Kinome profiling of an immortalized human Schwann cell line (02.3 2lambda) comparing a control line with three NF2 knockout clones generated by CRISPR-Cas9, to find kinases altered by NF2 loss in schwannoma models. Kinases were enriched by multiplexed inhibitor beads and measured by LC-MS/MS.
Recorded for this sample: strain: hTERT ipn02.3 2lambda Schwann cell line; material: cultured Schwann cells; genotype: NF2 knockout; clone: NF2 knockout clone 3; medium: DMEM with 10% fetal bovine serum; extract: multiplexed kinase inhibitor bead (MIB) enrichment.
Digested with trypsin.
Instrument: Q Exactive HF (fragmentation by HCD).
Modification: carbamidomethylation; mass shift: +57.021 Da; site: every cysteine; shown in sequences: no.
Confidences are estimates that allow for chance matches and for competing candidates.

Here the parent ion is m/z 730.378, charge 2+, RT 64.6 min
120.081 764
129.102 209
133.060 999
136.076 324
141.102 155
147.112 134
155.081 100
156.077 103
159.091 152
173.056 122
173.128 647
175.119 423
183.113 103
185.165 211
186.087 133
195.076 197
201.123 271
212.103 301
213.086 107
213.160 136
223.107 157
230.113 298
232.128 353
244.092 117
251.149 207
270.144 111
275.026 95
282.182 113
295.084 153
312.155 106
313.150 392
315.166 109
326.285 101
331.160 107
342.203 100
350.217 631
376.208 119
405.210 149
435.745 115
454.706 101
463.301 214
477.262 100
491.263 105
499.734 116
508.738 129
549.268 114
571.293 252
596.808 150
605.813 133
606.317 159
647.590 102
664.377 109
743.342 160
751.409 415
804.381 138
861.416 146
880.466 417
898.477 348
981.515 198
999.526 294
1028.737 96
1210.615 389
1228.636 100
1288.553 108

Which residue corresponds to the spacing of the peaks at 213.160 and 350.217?
The difference is 137.057, which corresponds to histidine (H), residue mass 137.059.

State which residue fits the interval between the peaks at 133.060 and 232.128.
Subtraction gives 99.068, which matches the residue mass of valine (V) (99.068).

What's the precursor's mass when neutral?
The calculation (m/z − 1.00728) × 2 returns 1458.741 Da.

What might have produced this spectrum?
  IVHLSNSFTQTVN 99%

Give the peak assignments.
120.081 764 immonium F
129.102 209 ?
133.060 999 y1
136.076 324 ?
141.102 155 ?
147.112 134 ?
155.081 100 ?
156.077 103 ?
159.091 152 ?
173.056 122 ?
173.128 647 internal-LS-CO
175.119 423 ?
183.113 103 internal-LS-H2O
185.165 211 a2
186.087 133 ?
195.076 197 ?
201.123 271 internal-LS
212.103 301 internal-TQ-H2O
213.086 107 ?
213.160 136 b2
223.107 157 ?
230.113 298 internal-TQ
232.128 353 y2
244.092 117 ?
251.149 207 internal-HL
270.144 111 ?
275.026 95 ?
282.182 113 ?
295.084 153 ?
312.155 106 ?
313.150 392 internal-TQT-H2O
315.166 109 y3-H2O
326.285 101 ?
331.160 107 internal-TQT
342.203 100 ?
350.217 631 b3
376.208 119 b7++
405.210 149 ?
435.745 115 ?
454.706 101 ?
463.301 214 b4
477.262 100 ?
491.263 105 b9-H2O++
499.734 116 ?
508.738 129 ?
549.268 114 ?
571.293 252 ?
596.808 150 ?
605.813 133 b11-H2O++
606.317 159 b11-H2O++ M+1
647.590 102 ?
664.377 109 b6
743.342 160 ?
751.409 415 b7
804.381 138 ?
861.416 146 ?
880.466 417 b8-H2O
898.477 348 b8
981.515 198 b9-H2O
999.526 294 b9
1028.737 96 ?
1210.615 389 b11-H2O
1228.636 100 b11
1288.553 108 ?

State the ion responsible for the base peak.
Ion: y1. m/z: 133.060. Corresponds to the last residue (N), charge 1+.